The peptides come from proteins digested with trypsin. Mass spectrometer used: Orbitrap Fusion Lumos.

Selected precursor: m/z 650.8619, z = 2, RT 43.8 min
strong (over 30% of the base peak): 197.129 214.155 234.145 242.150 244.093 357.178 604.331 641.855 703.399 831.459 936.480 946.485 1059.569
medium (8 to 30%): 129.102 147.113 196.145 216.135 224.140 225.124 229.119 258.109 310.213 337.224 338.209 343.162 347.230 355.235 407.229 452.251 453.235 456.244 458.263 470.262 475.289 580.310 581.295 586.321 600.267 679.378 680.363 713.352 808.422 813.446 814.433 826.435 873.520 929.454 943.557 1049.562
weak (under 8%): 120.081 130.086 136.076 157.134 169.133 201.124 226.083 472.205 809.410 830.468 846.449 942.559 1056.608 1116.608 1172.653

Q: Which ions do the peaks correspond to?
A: 129.102: y_1-H2O+; 130.086: y_1-NH3+; 147.113: y_1+; 201.124: int. IS; 214.155: a_2+; 216.135: y_2-H2O+; 224.140: b_2-H2O+; 225.124: b_2-NH3+; 229.119: int. LD; 234.145: y_2+; 242.150: b_2+; 244.093: int. DQ; 258.109: int. EQ; 337.224: b_3-H2O+; 338.209: b_3-NH3+; 343.162: int. DQV; 347.230: y_3+; 355.235: b_3+; 357.178: int. LDQ; 407.229: y_7-H2O++; 452.251: b_4-H2O+; 453.235: b_4-NH3+; 456.244: int. LDQV; 458.263: y_4-NH3+; 470.262: b_4+; 472.205: int. DQVE; 475.289: y_4+; 580.310: b_5-H2O+; 581.295: b_5-NH3+; 586.321: y_5-H2O+; 604.331: y_5+; 641.855: precursor-H2O++; 679.378: b_6-H2O+; 680.363: b_6-NH3+; 703.399: y_6+; 808.422: b_7-H2O+; 809.410: b_7-NH3+; 813.446: y_7-H2O+; 814.433: y_7-NH3+; 826.435: b_7+; 831.459: y_7+; 929.454: y_8-NH3+; 936.480: b_8-H2O+; 946.485: y_8+; 1049.562: b_9-H2O+; 1059.569: y_9+; 1172.653: y_10+

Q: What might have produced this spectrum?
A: QLLDQVEQISK
Estimated confidence: almost certain, 99%

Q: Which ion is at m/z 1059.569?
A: m/z 1059.569 is due to y_9+, that is, the last 9 residues (LDQVEQISK), charge 1+.

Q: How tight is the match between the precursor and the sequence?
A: Theoretical m/z 650.8590; mass error +4.5 ppm.